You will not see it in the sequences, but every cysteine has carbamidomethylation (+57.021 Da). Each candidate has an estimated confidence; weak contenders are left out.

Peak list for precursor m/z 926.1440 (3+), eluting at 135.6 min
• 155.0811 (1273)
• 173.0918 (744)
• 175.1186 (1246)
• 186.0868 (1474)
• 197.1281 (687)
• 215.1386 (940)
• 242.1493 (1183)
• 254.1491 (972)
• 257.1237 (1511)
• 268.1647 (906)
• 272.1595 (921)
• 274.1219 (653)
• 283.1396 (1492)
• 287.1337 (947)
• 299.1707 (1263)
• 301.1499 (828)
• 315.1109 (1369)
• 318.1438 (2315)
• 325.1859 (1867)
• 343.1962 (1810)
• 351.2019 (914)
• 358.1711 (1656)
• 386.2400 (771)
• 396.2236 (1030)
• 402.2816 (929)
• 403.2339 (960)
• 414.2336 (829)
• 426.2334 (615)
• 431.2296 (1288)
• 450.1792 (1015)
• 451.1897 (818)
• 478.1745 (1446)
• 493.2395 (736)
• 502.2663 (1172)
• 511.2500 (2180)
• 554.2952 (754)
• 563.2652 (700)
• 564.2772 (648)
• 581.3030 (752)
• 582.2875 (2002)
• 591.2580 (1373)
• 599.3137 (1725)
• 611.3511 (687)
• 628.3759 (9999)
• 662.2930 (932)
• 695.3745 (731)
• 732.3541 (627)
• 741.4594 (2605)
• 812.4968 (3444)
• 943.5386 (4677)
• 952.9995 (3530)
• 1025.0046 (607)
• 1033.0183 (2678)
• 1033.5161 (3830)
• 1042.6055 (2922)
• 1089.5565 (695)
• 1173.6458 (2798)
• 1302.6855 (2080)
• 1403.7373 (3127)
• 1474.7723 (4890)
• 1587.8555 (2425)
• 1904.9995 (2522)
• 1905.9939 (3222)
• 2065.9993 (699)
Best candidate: AGITANAICPGYIATEMVMAIPEKVR
Probability: 0.99
PTMs: only the fixed ones
Chemical formula: C121H202N32O36S3
Matched intensity: 87%
Bonds covered: 18 of 25
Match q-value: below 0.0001
Source protein: Acetoacetyl-CoA reductase (phbB, Q5LXA9)
Precursor neutral mass: 2775.410 Da
Annotated peaks: 628.3759 y5, 1474.7723 y13, 943.5386 y8, 1033.5161 y18++ iso1, 952.9995 y17++, 812.4968 y7, 1905.9939 y17 iso1, 1403.7373 y12, 1042.6055 y9, 1173.6458 y10, 1033.0183 y18++, 741.4594 y6, 1904.9995 y17, 1587.8555 y14, 318.1438 PGY internal, 511.2500 b6-NH3, 1302.6855 y11, 582.2875 b7-NH3, 325.1859 b4-H2O, 343.1962 b4, 599.3137 b7, 358.1711 TANA internal, 257.1237 ANA internal, 186.0868 AN internal, 478.1745 CPGY internal, 315.1109 CPG internal, 431.2296 PGYI internal, 155.0811 PG internal, 299.1707 NAI internal, 175.1186 y1, 242.1493 b3, 502.2663 PGYIA internal, 396.2236 b5-H2O, 254.1491 GIT-H2O internal, 287.1337 TAN internal, 215.1386 IT internal, 402.2816 y3, 272.1595 GIT internal, 414.2336 b5, 386.2400 a5, 581.3030 b7-H2O, 173.0918 TA internal, 695.3745 b8-NH3, 1089.5565 y19++, 197.1281 IT-H2O internal, 611.3511 y5-NH3, 274.1219 IC internal

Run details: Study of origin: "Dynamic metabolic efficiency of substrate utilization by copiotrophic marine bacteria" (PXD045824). Species in the dataset: Alteromonas macleodii and Ruegeria pomeroyi DSS-3. Recorded for this sample: strain: DSS-3; material: cells; medium: glucose + acetate. Digested with trypsin. Data acquired on Orbitrap Fusion.